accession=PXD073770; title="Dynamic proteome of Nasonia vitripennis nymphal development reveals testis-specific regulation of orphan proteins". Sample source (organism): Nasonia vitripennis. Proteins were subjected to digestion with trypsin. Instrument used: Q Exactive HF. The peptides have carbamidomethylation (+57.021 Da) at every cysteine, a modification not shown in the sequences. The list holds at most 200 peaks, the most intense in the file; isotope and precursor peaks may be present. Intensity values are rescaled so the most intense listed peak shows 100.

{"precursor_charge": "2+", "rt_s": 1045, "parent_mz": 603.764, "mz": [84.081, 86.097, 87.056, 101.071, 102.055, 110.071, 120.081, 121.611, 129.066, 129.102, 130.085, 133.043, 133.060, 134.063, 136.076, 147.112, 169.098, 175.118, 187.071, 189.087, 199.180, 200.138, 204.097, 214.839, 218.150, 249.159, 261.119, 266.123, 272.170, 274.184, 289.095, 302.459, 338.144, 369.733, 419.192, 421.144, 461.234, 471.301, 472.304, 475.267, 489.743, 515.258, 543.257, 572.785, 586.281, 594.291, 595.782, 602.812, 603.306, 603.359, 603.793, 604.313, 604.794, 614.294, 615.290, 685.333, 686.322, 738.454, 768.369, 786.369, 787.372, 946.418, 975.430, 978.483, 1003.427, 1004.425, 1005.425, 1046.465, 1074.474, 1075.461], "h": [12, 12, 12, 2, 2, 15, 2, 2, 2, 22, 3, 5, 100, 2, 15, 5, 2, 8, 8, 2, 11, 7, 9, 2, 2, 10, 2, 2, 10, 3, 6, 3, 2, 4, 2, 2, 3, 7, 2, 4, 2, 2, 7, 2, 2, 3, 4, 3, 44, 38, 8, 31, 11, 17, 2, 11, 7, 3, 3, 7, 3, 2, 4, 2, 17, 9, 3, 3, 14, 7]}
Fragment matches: {"133.060": "y1 +N", "204.097": "y2 +A", "261.119": "y3 +G", "421.144": "y4 +C", "543.257": "b4", "614.294": "b5 +A", "685.333": "b6 +A", "786.369": "b7 +T", "946.418": "b8 +C", "1003.427": "b9 +G", "1074.474": "b10 +A", "187.071": "y2-17", "768.369": "b7-18", "249.159": "a2", "515.258": "a4", "975.430": "a9", "1046.465": "a10", "101.071": "internal-GA-28", "129.066": "internal-GA", "289.095": "internal-CGA", "338.144": "internal-EHA", "86.097": "L/I immonium", "87.056": "N immonium", "102.055": "E immonium", "110.071": "H immonium", "133.043": "C(cam) immonium", "136.076": "Y immonium", "134.063": "y1 M+1", "787.372": "b7 M+1", "1004.425": "b9 M+1", "1005.425": "b9 M+2"}
Candidate sequences: {"YIEHAATCGAN": "99%"}
PTMs: only the fixed ones; Chemical formula: C50H75N15O18S; Theoretical neutral mass: 1205.5135 Da; Bond coverage: 7 of 10; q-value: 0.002; Neutral mass: 1205.513 Da